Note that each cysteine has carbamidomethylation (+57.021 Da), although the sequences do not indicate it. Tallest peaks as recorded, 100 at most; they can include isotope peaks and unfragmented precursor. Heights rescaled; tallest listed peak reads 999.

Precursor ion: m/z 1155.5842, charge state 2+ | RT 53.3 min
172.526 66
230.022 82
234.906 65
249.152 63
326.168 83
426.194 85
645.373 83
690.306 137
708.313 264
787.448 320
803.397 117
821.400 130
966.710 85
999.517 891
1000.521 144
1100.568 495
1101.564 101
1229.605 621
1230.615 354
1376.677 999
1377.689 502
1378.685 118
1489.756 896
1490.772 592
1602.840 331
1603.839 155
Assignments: 645.373 = y6, 787.448 = y8 +AA, 999.517 = y10 +PD, 1100.568 = y11 +T, 1229.605 = y12 +E, 1376.677 = y13 +F, 1489.756 = y14 +L, 1602.840 = y15 +I, 708.313 = b7, 821.400 = b8 +I, 690.306 = b7-H2O, 803.397 = b8-H2O, 426.194 = int PDAAA, 1000.521 = y10 isotope, 1101.564 = y11 isotope, 1230.615 = y12 isotope, 1377.689 = y13 isotope, 1378.685 = y13 2nd isotope, 1490.772 = y14 isotope, 1603.839 = y15 isotope
Top candidate: LDYASSAILFETPDAAAANTLR, probability 90%
Elemental formula: C102H160N26O35
Calculated mass: 2309.1539 Da
Cleavages seen: 8 of 21
Protein match: Putative eukaryotic initiation factor-3 subunit 10 (TGGT1_201680, S7WB14)
Position in protein: 529-550
Taxon: Toxoplasma gondii
Neutral mass: 2309.154 Da

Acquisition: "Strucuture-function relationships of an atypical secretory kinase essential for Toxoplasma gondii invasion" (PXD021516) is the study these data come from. Sample species: Toxoplasma gondii GT1. Protease used: trypsin. MS instrument: Q Exactive Plus.